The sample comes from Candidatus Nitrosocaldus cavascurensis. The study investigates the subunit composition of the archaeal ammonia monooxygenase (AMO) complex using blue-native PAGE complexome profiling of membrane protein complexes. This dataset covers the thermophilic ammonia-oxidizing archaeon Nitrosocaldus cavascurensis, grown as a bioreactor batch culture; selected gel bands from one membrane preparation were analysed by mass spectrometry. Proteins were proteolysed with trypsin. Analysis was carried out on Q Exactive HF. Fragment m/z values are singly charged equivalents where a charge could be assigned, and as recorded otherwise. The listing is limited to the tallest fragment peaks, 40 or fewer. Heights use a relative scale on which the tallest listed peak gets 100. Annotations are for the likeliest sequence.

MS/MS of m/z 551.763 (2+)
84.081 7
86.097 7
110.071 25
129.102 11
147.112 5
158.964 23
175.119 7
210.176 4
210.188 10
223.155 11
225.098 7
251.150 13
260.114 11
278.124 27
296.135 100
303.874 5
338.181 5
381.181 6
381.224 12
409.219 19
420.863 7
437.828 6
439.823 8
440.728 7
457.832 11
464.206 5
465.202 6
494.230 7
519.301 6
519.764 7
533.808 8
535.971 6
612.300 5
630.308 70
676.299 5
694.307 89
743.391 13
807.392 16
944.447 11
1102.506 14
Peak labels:
imm K-NH3	84.081
imm L/I	86.097
imm H	110.071
y1-H2O	129.102
y1	147.112
int HI-CO	223.155
int SH	225.098
int HI	251.150
b3-H2O	278.124
b3	296.135
int SHI	338.181
y3	381.181
a4	381.224
b4	409.219
precursor-CH4SO(2+)	519.764
y6-CH4SO	630.308
y6-H2O	676.299
y6	694.307
y7-CH4SO	743.391
y7	807.392
y8	944.447
First choice: ASHIPSESM(+15.99)K
Reliability: 0.99
Mods: oxidation on M9
Formula: C45H75N13O17S
Monoisotopic mass: 1101.5125 Da
Intensity explained: 75%
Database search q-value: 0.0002
Source protein: Transcription termination factor FttA (fttA, A0A2K5ANQ1)
Position in protein: 176-185
Protein's organism: Candidatus Nitrosocaldus
Precursor neutral mass: 1101.511 Da
Order not fixed by the main ion series: A1-S2, P5-E7, S8-M9